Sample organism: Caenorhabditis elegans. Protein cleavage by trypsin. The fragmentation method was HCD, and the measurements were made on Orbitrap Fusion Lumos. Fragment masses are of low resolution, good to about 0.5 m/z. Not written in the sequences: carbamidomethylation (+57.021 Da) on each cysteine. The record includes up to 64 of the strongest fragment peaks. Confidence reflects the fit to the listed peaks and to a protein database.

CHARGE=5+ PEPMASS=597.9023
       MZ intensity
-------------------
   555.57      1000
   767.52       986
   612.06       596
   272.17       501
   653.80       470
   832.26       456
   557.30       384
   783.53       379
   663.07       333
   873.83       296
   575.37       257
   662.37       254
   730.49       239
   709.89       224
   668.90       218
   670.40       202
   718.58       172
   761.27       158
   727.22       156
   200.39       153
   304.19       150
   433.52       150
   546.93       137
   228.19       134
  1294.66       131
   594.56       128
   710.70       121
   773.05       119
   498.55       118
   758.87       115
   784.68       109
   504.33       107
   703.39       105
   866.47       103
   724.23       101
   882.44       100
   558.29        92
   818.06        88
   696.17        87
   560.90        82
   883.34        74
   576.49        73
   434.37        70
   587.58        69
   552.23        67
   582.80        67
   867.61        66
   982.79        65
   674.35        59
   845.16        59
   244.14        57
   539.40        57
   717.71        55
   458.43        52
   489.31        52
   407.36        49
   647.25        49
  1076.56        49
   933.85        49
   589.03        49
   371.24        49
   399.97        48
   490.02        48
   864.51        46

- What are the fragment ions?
  304.19 = y2, 504.33 = y4, 575.37 = y5, 703.39 = y6, 866.47 = y7, 498.55 = y8++, 612.06 = y10++, 662.37 = y11++, 933.85 = y16++, 668.90 = y17+++, 773.05 = y20+++, 371.24 = b3, 557.30 = b5, 670.40 = b6, 399.97 = b7++, 653.80 = b12++, 709.89 = b13++, 767.52 = b14++, 832.26 = b15++, 882.44 = b16++, 539.40 = b5-H2O, 758.87 = b14-NH3++ or b14-H2O++, 594.56 = precursor-H2O^5, 576.49 = y5 isotope, 867.61 = y7 isotope

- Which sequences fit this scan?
  KLEGEIQAIHADLDETLNEYKAAEER
How sure: 99%